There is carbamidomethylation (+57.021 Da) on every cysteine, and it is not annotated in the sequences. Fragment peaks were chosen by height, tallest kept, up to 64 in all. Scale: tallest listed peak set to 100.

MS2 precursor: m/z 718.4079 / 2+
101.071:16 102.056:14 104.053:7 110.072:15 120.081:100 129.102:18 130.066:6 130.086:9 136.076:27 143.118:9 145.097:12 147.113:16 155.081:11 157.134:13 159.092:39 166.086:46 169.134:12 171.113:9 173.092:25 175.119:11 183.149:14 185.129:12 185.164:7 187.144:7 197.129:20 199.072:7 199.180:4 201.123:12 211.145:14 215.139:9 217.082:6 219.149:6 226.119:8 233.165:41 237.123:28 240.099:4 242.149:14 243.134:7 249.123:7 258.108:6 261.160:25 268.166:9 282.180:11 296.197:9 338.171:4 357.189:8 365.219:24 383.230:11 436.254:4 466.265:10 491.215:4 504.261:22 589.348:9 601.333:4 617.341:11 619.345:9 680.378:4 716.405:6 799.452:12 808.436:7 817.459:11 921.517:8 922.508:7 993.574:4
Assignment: FLWGIVTPLATAF, firm
Modifications: none | Chemical formula: C73H106N14O16 | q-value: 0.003 | Protein match: Neutral amino acid transporter B(0) (SLC1A5, Q15758)
Labelled peaks: {"Imm-F": 120.081, "int. GI-28": 143.118, "int. AT-28": 145.097, "int. AT-18": 155.081, "int. LA-28": 157.134, "Imm-W": 159.092, "y1": 166.086, "int. GI": 171.113, "int. AT": 173.092, "int. PL-28": 183.149, "int. LA": 185.129, "int. VT": 201.123, "int. PL": 211.145, "a2": 233.165, "y2": 237.123, "b2": 261.160, "int. PLA": 282.180, "y3": 338.171, "int. LWG": 357.189, "int. TPLA": 383.230, "b4": 504.261, "a5": 589.348, "y6-18": 601.333, "b5": 617.341, "y6": 619.345, "b7-18": 799.452, "b7": 817.459}

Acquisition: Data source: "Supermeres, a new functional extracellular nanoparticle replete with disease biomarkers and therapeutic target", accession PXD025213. organism=Homo sapiens. Proteins were subjected to digestion with trypsin. Tandem mass spectra were obtained on Q Exactive Plus by means of HCD fragmentation.